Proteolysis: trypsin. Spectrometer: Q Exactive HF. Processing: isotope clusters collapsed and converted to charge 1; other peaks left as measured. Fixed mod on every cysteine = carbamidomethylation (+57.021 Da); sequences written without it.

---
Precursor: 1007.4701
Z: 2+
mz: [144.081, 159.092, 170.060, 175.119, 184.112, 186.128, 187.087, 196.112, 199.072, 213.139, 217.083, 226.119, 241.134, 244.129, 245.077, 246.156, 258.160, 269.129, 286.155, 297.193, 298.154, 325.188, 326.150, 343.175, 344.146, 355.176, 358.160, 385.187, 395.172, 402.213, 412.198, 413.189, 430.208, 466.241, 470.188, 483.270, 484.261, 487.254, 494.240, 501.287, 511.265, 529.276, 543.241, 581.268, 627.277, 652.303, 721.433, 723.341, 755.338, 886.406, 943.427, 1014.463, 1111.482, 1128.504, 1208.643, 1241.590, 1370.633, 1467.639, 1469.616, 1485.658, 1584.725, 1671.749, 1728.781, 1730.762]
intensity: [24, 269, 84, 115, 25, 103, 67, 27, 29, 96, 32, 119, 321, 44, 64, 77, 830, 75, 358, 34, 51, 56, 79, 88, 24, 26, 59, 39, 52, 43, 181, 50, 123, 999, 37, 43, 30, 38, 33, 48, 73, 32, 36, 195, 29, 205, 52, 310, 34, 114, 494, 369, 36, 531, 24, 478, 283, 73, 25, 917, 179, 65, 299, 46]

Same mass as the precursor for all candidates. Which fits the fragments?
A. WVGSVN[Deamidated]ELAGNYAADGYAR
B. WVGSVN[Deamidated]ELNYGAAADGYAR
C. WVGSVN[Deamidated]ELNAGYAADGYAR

Option: C; peptide: WVGSVN[Deamidated]ELNAGYAADGYAR. Number of matched b and y ions: 18 for A, 18 for B and 20 for C.

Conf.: very strong, 99%
Interpreted peaks:
* 159.092 = immonium W
* 175.119 = y1
* 217.083 = internal-N[Deamidated]E-CO
* 226.119 = internal-VGS-H2O
* 244.129 = internal-VGS
* 245.077 = internal-N[Deamidated]E
* 246.156 = y2
* 258.160 = a2
* 286.155 = b2
* 343.175 = b3
* 344.146 = internal-VN[Deamidated]E
* 358.160 = internal-N[Deamidated]EL
* 402.213 = a4
* 412.198 = b4-H2O
* 430.208 = b4
* 466.241 = y4
* 511.265 = b5-H2O
* 529.276 = b5
* 581.268 = y5
* 627.277 = b6-NH3
* 652.303 = y6
* 723.341 = y7
* 755.338 = b7-H2O
* 886.406 = y8
* 943.427 = y9
* 1014.463 = y10
* 1111.482 = y11-NH3
* 1128.504 = y11
* 1241.590 = y12
* 1370.633 = y13
* 1467.639 = y14-H2O
* 1485.658 = y14
* 1584.725 = y15
* 1671.749 = y16
* 1728.781 = y17